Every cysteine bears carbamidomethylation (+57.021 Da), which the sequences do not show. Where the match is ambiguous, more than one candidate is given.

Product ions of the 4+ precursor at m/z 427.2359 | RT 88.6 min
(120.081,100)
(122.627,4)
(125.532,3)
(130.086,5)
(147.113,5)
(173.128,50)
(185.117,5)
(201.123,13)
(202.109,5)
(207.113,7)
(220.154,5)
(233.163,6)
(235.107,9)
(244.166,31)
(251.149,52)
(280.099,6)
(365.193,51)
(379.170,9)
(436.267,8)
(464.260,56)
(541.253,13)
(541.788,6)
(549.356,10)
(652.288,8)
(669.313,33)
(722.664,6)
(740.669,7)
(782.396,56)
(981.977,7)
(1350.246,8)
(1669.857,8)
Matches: {"LHNVLFSILQCHPK": "very high, 99%"}
Elemental formula: C78H124N22O19S; Matched intensity: 84%; Bonds covered: 8 of 13; Taxon: Homo sapiens; Measured neutral mass: 1704.914 Da; Order not fixed by the main ion series: L1-H2, L5-I8, C11-H12
Matched peaks:
147.113,y1
244.166,y2
541.253,y4
669.313,y5
782.396,y6
251.149,b2
365.193,b3
464.260,b4
130.086,y1-NH3
652.288,y5-NH3
436.267,a4
173.128,int(SI-CO)
201.123,int(SI)
207.113,int(FS-CO)
235.107,int(FS)
120.081,immonium F

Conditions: The biological material was derived from Homo sapiens. The study measures proteins newly made in response to brain-derived neurotrophic factor by combining azidohomoalanine labelling and click-chemistry enrichment (BONCAT) with SILAC (BONLAC). These runs are HEK cell experiments, analysed as BONCAT-enriched and whole-lysate samples in forward and reverse (label swap) SILAC setups, each fractionated by HILIC. The digesting enzyme was trypsin. Fragmentation was done with HCD.